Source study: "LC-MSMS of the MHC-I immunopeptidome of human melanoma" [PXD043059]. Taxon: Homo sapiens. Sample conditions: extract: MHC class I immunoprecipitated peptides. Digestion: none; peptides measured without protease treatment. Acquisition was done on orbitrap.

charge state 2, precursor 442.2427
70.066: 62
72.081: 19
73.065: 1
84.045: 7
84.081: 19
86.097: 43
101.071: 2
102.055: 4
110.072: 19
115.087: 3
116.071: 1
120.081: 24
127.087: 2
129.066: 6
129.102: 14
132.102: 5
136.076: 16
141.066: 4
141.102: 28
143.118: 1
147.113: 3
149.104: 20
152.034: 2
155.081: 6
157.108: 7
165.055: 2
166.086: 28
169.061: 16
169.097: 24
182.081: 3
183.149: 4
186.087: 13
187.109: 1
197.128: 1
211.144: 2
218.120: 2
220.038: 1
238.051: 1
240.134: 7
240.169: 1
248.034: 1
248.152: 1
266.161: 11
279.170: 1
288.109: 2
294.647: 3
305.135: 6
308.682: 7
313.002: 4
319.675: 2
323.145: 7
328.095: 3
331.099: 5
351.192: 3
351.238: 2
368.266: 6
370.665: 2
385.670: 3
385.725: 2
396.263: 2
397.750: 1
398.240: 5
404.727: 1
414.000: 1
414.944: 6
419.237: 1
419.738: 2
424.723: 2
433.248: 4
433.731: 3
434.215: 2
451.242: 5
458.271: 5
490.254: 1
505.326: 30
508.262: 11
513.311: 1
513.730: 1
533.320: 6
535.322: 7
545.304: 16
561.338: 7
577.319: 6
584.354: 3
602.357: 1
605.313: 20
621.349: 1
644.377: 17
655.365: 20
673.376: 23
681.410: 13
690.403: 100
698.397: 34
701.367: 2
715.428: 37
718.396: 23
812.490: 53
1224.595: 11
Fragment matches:
ion	m/z
y(1) +F	166.086
y(2) +I	279.170
y(4) +GP	433.248
y(5) +K	561.338
y(6) +H	698.397
b(2) +GQ	186.087
b(3) +H	323.145
b(4) +K	451.242
b(5) +G	508.262
b(6) +P	605.313
b(7) +I	718.396
b(2)-NH3	169.061
b(3)-H2O	305.135
b(4)-NH3	434.215
b(5)-H2O	490.254
b(6)-NH3^2+	294.647
b(7)-NH3	701.367
b(7)-NH3^2+	351.192
a(6)	577.319
a(7)	690.403
precursor-NH3^2+	433.731
imm(P)	70.066
imm(Q-NH3)	84.045
imm(K-NH3)	84.081
imm(L/I)	86.097
imm(Q)	101.071
imm(H)	110.072
imm(F)	120.081
Possible peptides: {"GQHKGPIF": "99%"}
PTMs: none; Bond coverage: 6 of 7